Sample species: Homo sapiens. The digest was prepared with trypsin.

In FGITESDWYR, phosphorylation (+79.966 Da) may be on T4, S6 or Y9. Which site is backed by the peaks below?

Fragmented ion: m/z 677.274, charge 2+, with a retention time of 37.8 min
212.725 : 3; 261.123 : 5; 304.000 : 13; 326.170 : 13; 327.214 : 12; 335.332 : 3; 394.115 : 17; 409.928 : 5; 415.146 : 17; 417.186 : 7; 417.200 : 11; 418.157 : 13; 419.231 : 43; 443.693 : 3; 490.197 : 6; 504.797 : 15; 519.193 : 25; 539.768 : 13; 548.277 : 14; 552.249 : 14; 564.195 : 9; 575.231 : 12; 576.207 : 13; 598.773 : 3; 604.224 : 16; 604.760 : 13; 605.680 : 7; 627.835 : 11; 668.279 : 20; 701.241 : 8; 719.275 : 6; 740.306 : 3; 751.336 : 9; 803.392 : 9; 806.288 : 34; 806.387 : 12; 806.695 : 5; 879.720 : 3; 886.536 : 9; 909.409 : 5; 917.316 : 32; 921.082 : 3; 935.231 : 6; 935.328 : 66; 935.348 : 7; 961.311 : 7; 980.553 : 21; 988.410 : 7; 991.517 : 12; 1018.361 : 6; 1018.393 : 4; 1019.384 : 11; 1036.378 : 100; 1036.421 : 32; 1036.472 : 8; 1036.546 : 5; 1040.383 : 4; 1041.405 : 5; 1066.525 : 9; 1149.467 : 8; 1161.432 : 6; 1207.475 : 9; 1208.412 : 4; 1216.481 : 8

The observation of y2 at 418.157 and y3 at 604.224 is consistent with Y9 and inconsistent with S6. Y9 accounts for b4 at 419.231, y5 at 806.288 and y6 at 935.328, which T4 cannot do. It is on Y9, making the peptide FGITESDWY(+79.97)R.

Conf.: 0.90
Annotation: 418.157 -> y2, 419.231 -> b4, 548.277 -> b5, 575.231 -> y8++, 604.224 -> y3, 668.279 -> precursor-H2O++, 701.241 -> y4-H2O, 806.288 -> y5, 917.316 -> y6-H2O, 935.328 -> y6, 1018.361 -> y7-H2O, 1036.378 -> y7, 1149.467 -> y8, 1161.432 -> b9-H2O